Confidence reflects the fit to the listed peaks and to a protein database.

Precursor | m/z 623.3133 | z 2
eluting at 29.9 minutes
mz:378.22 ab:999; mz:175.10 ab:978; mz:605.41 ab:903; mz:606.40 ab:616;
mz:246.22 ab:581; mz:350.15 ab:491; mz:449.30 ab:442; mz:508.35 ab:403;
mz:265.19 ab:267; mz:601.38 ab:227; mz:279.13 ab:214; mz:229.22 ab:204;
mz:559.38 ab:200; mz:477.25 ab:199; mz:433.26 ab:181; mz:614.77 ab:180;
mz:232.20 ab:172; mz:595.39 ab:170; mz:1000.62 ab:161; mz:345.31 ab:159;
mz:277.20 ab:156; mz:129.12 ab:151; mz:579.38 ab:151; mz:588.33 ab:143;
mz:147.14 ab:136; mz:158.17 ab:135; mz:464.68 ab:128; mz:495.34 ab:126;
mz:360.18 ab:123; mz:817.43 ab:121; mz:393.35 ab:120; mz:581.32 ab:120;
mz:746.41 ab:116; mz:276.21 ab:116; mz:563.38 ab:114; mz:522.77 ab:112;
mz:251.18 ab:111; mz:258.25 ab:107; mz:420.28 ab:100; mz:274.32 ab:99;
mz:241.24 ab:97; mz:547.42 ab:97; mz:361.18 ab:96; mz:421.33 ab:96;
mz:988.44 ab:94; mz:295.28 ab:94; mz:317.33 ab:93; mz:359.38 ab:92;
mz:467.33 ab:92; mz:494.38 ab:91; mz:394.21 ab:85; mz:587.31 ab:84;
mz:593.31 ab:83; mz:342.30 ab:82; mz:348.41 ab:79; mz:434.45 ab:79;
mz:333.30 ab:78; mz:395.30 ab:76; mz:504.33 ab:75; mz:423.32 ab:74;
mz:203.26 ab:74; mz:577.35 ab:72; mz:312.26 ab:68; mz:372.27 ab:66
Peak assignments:
158.17	y1-NH3
175.10	y1
229.22	y2-NH3
241.24	b2-NH3
246.22	y2
258.25	b2
359.38	a3
372.27	b6^2
988.44	y8
1000.62	b8
Best hit: TREELNQEAR
Estimated confidence: 90%
Mass error: +0.9 ppm; Explained intensity: 21%; Backbone bonds with an ion: 4 of 9; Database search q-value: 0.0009; Residues whose order the peaks leave open: T1-R2, E3-N6, Q7-E8

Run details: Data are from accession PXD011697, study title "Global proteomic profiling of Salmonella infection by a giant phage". The sample was sourced from Salmonella phage SPN3US. Sample details: material: cells; medium: M9CA medium with glucose. Protein cleavage by trypsin. Note that the instrument was Orbitrap Fusion Lumos. The fragment scans are low resolution (about ±0.5 m/z).